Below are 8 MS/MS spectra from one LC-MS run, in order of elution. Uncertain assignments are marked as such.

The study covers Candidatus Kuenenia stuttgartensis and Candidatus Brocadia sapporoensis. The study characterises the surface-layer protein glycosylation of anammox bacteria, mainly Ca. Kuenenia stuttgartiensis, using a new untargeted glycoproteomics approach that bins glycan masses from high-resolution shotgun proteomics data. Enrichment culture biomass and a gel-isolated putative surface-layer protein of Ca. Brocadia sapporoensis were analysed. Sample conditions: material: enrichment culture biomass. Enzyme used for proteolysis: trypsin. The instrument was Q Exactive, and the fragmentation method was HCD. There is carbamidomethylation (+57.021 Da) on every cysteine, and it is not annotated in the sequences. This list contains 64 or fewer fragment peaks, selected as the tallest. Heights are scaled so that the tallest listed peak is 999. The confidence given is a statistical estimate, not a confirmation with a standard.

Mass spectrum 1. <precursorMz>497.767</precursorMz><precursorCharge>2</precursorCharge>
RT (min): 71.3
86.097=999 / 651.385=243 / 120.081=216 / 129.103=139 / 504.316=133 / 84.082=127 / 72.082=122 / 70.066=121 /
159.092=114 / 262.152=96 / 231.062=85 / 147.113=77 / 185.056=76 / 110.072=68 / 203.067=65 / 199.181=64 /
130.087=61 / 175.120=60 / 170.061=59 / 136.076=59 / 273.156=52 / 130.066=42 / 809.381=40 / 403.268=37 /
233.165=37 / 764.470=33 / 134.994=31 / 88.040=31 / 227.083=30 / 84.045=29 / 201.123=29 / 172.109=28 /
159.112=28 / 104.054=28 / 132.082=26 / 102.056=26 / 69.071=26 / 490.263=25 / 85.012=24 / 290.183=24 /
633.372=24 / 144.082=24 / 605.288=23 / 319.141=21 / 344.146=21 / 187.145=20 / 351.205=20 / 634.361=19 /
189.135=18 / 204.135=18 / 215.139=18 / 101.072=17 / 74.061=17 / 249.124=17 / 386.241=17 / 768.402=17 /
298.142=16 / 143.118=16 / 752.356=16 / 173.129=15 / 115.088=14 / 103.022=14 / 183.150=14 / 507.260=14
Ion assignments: 74.061 [immonium T], 86.097 [immonium L/I], 88.040 [a1], 120.081 [immonium F], 172.109 [y1-NH3], 187.145 [int. TL-CO], 189.135 [y1], 203.067 [a2], 215.139 [int. TL], 231.062 [b2], 249.124 [int. FT], 273.156 [y2-NH3], 290.183 [y2], 344.146 [b3], 386.241 [y3-NH3], 403.268 [y3], 504.316 [y4], 633.372 [y5-H2O], 634.361 [y5-NH3], 651.385 [y5], 764.470 [y6]
Peptide: DDIFTLTR[Methyl] 0.90
PTMs: methylation on R8
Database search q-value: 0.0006

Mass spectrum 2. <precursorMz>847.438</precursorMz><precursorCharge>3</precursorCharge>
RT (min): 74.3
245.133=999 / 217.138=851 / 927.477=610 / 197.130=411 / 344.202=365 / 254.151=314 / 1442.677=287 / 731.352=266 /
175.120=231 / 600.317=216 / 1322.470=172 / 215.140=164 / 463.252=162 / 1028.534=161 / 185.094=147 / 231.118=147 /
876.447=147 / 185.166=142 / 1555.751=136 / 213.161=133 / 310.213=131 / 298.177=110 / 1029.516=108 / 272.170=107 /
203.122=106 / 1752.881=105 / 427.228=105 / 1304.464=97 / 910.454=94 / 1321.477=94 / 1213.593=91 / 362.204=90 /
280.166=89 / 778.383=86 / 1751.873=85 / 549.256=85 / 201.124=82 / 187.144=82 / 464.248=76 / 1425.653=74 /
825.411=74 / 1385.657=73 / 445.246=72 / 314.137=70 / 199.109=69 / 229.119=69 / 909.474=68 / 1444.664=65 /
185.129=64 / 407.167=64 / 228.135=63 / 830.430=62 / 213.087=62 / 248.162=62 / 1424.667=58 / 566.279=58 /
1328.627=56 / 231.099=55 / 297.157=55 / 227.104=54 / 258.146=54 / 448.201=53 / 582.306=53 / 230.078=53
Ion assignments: 185.166 [int. VL-CO], 187.144 [int. LT-CO], 197.130 [int. PV], 199.109 [int. TP], 203.122 [int. MV-CO], 213.087 [int. TE-H2O], 213.161 [int. VL], 215.140 [int. LT], 217.138 [a2], 227.104 [int. EP], 228.135 [int. LGG], 230.078 [int. DN], 231.099 [int. TE], 231.118 [int. MV], 245.133 [b2], 248.162 [y2], 280.166 [int. TPV-H2O], 298.177 [int. TPV], 310.213 [int. PVL], 344.202 [b3], 362.204 [y3], 445.246 [y4-H2O], 463.252 [y4], 464.248 [y8²⁺], 566.279 [int. PVMHT], 582.306 [y5-H2O], 600.317 [y5], 731.352 [y6], 778.383 [y15²⁺], 830.430 [y7], 876.447 [y17²⁺], 909.474 [y8-H2O], 910.454 [y8-NH3], 927.477 [y8], 1028.534 [y9], 1213.593 [y11], 1328.627 [y12], 1385.657 [y13], 1424.667 [y14-H2O], 1425.653 [y14-NH3], 1442.677 [y14], 1555.751 [y15], 1751.873 [y17], 1752.881 [y17 13C]
Peptide: IMVLTTEPVLGGDNATPVMHTNTK via the M+1 peak 0.99
PTMs: none
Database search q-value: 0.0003

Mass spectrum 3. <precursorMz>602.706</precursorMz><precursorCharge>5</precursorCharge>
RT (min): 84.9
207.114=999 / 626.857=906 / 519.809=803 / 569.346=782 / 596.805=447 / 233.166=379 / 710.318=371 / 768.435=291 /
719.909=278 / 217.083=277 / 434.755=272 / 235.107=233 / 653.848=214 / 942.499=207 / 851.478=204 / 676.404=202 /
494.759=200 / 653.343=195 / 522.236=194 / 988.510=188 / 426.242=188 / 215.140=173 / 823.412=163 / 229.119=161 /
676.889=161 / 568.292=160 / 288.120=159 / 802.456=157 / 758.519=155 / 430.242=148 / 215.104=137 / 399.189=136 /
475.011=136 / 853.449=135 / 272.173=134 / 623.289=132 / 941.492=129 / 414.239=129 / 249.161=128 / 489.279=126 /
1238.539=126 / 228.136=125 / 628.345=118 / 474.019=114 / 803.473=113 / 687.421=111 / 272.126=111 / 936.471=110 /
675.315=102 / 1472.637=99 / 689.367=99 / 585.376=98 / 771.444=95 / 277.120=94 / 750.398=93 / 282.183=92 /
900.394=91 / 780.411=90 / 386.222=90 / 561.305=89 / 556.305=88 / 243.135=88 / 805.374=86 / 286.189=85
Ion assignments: 207.114 [a2], 215.104 [int. VD], 217.083 [int. SE], 235.107 [b2], 272.126 [int. DVG], 277.120 [int. FE], 288.120 [int. SEA], 386.222 [y6²⁺], 399.189 [int. PSVD], 426.242 [y7-NH3²⁺], 434.755 [y7²⁺], 519.809 [y9²⁺], 569.346 [y10²⁺], 626.857 [y11²⁺], 719.909 [y13²⁺], 768.435 [y14²⁺], 771.444 [y6], 780.411 [y20³⁺], 851.478 [y7-NH3], 1472.637 [b12]
Peptide: SFSEAFEYREPEPSVDVGLPLRPTER via the M+2 peak 0.90
PTMs: none
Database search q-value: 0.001

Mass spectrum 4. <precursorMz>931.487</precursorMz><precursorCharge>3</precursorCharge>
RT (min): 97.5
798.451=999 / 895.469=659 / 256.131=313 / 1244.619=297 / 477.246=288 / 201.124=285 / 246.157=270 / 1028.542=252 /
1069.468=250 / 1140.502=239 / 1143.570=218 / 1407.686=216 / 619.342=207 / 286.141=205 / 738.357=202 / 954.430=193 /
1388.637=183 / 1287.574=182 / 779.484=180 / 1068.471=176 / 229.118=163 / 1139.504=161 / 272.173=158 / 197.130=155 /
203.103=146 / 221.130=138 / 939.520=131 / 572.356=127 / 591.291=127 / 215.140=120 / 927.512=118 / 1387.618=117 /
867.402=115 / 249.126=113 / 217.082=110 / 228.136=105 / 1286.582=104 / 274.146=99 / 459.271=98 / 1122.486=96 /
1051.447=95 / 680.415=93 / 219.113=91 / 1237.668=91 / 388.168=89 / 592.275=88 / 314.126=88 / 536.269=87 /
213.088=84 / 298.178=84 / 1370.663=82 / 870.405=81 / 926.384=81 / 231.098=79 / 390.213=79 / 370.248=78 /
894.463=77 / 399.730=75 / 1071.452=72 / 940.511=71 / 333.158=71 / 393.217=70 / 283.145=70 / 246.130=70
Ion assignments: 333.158 [int. NAF], 370.248 [b4], 388.168 [int. CIN], 399.730 [y7²⁺], 459.271 [y4], 572.356 [y5], 619.342 [b12²⁺], 680.415 [b7], 779.484 [b8], 798.451 [y7], 939.520 [b9], 1028.542 [y9], 1143.570 [y10], 1237.668 [b12], 1244.619 [y11], 1407.686 [y12]
Peptide: KAGINPVVCINAFYTDTEPEINAVR via the M+1 peak 0.90
PTMs: only the fixed ones
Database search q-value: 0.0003

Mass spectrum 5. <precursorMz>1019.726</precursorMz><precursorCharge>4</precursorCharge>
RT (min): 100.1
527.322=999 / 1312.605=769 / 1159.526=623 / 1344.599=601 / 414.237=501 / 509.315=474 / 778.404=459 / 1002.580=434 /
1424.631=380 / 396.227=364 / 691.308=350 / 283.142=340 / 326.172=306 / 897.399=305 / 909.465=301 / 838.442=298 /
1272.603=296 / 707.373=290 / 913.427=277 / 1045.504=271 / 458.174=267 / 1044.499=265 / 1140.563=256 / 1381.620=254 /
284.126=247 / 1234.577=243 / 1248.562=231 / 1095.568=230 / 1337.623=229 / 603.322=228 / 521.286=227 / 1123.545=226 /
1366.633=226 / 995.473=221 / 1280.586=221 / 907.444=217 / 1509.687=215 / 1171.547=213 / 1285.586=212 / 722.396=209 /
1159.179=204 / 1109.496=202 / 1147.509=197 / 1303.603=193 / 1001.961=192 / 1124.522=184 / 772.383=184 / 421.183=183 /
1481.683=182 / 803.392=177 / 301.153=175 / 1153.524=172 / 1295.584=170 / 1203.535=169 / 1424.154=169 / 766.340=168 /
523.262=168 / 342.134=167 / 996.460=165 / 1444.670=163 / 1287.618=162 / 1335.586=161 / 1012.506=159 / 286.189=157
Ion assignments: 283.142 [y7³⁺], 603.322 [y5], 913.427 [b9], 995.473 [b10-NH3], 1012.506 [b10], 1123.545 [b11-NH3], 1140.563 [b11], 1159.526 [y19²⁺], 1287.618 [b12], 1312.605 [y23-CH4SO²⁺], 1335.586 [y23-H2O²⁺], 1344.599 [y23²⁺]
Peptide: SLNTGDPLDVQFVPGESTYFNM[Oxidation]AVWNGDREDRN[Deamidated]GQK via the M+2 peak 0.50

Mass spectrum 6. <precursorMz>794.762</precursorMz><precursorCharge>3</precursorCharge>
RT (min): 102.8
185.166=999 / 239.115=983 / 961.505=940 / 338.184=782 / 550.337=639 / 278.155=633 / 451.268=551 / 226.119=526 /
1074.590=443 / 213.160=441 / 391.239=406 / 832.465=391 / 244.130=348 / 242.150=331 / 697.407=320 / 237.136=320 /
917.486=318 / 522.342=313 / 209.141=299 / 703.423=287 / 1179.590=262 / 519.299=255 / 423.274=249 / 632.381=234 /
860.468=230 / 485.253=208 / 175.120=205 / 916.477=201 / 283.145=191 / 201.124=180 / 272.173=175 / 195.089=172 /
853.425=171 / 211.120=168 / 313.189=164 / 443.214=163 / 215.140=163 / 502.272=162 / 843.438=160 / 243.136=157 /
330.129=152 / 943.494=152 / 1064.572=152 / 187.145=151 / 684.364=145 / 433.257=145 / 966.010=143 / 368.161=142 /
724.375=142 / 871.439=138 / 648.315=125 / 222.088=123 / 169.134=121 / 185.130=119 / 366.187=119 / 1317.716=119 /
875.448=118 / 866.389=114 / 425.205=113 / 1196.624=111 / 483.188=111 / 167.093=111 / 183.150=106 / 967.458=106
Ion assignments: 185.130 [int. AL], 185.166 [a2], 201.124 [int. VT], 209.141 [int. HV-CO], 211.120 [int. TH-CO], 213.160 [b2], 215.140 [int. IE-CO], 237.136 [int. HV], 239.115 [int. TH], 242.150 [int. LQ], 243.136 [int. IE], 244.130 [int. DK], 278.155 [y2], 313.189 [int. ALQ], 330.129 [int. EEA], 338.184 [int. VTH], 368.161 [int. FYG], 391.239 [y3], 423.274 [a4], 433.257 [b4-H2O], 443.214 [int. IEEA], 451.268 [b4], 483.188 [int. YGFD], 485.253 [int. THVF], 502.272 [y4-NH3], 519.299 [y4], 522.342 [a5], 550.337 [b5], 632.381 [y5], 697.407 [b6], 703.423 [y6], 724.375 [y12-NH3²⁺], 832.465 [y7], 860.468 [b7], 875.448 [b15²⁺], 916.477 [y15²⁺], 917.486 [b8], 943.494 [y8-H2O], 961.505 [y8], 966.010 [y16²⁺], 1064.572 [b9], 1074.590 [y9], 1179.590 [b10], 1317.716 [y11]
Peptide: LVTHVFYGFDKIEEALQLMK via the M+1 peak 0.99
PTMs: none
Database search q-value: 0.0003

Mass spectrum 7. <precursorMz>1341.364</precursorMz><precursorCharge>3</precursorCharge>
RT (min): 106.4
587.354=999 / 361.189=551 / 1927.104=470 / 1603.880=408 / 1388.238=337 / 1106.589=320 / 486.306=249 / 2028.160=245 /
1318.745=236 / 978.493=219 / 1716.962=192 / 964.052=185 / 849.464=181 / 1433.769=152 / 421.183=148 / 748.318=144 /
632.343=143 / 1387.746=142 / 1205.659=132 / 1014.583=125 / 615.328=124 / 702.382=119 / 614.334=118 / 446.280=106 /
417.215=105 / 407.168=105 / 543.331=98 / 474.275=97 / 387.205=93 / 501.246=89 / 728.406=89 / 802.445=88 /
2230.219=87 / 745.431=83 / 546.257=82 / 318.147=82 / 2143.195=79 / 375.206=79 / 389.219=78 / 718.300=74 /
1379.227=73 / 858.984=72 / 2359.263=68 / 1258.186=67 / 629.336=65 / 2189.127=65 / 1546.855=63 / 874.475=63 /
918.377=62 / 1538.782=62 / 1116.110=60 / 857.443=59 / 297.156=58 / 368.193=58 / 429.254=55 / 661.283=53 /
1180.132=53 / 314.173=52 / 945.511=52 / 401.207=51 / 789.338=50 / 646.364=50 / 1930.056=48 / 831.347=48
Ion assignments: 314.173 [int. ALE], 318.147 [int. PYG], 361.189 [b3], 375.206 [int. FNI], 401.207 [int. SALE], 417.215 [int. PYGV], 446.280 [a4], 474.275 [b4], 486.306 [y4], 546.257 [int. PYGVE], 587.354 [y5], 614.334 [b6-H2O], 632.343 [b6], 702.382 [y6], 728.406 [b7-NH3], 745.431 [b7], 802.445 [y14²⁺], 849.464 [y7], 857.443 [b8-NH3], 858.984 [y15²⁺], 874.475 [b8], 945.511 [b9], 964.052 [y17²⁺], 978.493 [y8], 1014.583 [y18²⁺], 1106.589 [y9], 1180.132 [y21²⁺], 1205.659 [y10], 1258.186 [y23²⁺], 1318.745 [y11], 1379.227 [y25-H2O²⁺], 1388.238 [y25²⁺], 1433.769 [y12], 1538.782 [y28²⁺], 1546.855 [y13], 1603.880 [y14], 1716.962 [y15], 1927.104 [y17], 2028.160 [y18], 2143.195 [y19], 2230.219 [y20], 2359.263 [y21]
Peptide: VFNISALEAGEDPYGVESN[Deamidated]TPIIGLDLVKEFDTPTLR via the M+1 peak 0.90
PTMs: deamidation on N19

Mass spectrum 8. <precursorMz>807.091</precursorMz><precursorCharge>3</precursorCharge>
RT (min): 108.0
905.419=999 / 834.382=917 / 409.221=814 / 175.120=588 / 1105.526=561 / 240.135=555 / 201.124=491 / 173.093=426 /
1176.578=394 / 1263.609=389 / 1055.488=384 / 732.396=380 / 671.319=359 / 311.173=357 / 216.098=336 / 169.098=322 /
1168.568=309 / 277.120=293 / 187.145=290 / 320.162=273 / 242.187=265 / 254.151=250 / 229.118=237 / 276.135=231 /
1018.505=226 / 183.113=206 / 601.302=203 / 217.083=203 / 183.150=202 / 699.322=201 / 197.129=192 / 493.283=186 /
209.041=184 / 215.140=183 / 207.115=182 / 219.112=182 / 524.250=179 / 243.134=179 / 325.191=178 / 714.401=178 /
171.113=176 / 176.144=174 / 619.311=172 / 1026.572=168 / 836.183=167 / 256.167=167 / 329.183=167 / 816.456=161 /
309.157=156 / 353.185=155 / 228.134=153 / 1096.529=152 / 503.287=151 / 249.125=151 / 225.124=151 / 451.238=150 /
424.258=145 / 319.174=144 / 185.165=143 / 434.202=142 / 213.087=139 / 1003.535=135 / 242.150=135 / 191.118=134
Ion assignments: 169.098 [int. PA], 171.113 [int. LG], 173.093 [b2], 175.120 [y1], 183.113 [int. LS-H2O], 191.118 [int. AF-CO], 201.124 [int. LS], 215.140 [int. EL-CO], 219.112 [int. AF], 225.124 [int. EL-H2O], 240.135 [int. PAA], 243.134 [int. EL], 249.125 [int. FE-CO], 256.167 [int. AAL], 277.120 [int. FE], 311.173 [int. PAAA], 320.162 [b3], 409.221 [y3], 424.258 [int. PAAAL], 524.250 [y4], 601.302 [b6-H2O], 619.311 [b6], 671.319 [y5], 732.396 [b7], 834.382 [y6], 905.419 [y7], 1018.505 [y8], 1105.526 [y9], 1176.578 [y10], 1263.609 [y11]
Peptide: TAFELGIPAAALSASLAYFDAYR via the M+1 peak 0.99
PTMs: none
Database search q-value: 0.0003